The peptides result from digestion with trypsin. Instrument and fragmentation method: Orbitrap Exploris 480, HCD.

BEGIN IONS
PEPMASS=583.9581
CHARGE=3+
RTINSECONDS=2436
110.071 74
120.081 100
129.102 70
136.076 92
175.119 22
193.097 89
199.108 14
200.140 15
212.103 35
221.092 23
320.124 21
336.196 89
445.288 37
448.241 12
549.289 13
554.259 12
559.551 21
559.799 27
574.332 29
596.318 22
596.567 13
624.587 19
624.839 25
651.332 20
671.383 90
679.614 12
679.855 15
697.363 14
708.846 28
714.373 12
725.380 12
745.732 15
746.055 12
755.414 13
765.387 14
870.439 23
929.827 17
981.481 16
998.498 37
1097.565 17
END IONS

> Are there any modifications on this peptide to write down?
No, there is none to report.

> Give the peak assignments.
ion	m/z
imm. F	120.08
y1-H2O	129.10
imm. Y	136.08
a2	193.10
b2	221.09
int. DGF	320.12
y9++	549.29
y11++	651.33
y12++	708.85
y6	755.41
y13++	765.39
y7	870.44
y8-NH3	981.48
y8	998.50
y9	1097.57

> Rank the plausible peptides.
GYIDGFVQDMYKSVK (99%)